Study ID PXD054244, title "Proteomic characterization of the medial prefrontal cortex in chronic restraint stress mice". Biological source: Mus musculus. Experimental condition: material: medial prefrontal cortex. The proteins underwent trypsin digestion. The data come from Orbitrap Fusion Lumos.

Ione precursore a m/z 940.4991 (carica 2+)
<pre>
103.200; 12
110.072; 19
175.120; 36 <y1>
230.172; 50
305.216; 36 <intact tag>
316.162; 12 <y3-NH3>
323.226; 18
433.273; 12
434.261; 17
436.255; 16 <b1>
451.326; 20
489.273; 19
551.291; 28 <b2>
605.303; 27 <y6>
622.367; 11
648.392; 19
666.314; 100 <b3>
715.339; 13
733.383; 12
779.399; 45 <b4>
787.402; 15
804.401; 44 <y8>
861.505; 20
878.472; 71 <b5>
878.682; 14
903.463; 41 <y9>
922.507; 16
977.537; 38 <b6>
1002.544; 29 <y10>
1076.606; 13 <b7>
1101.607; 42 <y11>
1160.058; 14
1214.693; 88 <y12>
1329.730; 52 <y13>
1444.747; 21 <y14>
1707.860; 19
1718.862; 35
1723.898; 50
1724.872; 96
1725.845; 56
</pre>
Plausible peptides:
1. [TMTpro]-MDDIVVVAQGSQASR - very strong, 99%
Modifications: a TMTpro tag on the N-terminus
Elemental formula: C72[13C]7H135N21[15N]2O27S
Bonds covered: 9 of 14
Protein match: BLOC-1-related complex subunit 5 (Borcs5, Q9D920)
Position in protein: 31-45
Species: Mus musculus